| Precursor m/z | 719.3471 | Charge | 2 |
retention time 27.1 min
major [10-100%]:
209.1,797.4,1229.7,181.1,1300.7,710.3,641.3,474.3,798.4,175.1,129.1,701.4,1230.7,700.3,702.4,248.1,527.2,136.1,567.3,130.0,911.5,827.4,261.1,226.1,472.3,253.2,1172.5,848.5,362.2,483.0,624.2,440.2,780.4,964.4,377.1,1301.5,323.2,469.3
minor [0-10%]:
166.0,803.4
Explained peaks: y1 +R = 175.1 | y4 +PTT = 474.3 | y6 +PE = 700.3 | y7 +P = 797.4 | y8 +N = 911.5 | y11 +GGF = 1172.5 | y12 +G = 1229.7 | y13 +A = 1300.7 | b2 +HA = 209.1 | b4 +GG = 323.2 | b6 +GF = 527.2 | b7 +N = 641.3 | b10 +PPE = 964.4 | b10++ = 483.0 | y7-NH3 = 780.4 | b3-H2O = 248.1 | b5-H2O = 362.2 | b7-NH3 = 624.2 | a2 = 181.1 | precursor-H2O++ = 710.3 | y7 iso1 = 798.4 | y12 iso1 = 1230.7 | y13 iso1 = 1301.5
Best hit: HAGGGFNPPEPTTR [very strong]
Modifications: none; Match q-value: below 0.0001

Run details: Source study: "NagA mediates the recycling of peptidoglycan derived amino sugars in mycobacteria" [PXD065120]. Species: Mycolicibacterium smegmatis. Recorded for this sample: material: whole cells; medium: Middlebrook 7H9; time: mid-exponential phase (OD600 0.8); genotype: wild type. The sample was digested using trypsin. The peptides were measured on Orbitrap Fusion. Fragment m/z values are accurate only to about 0.5.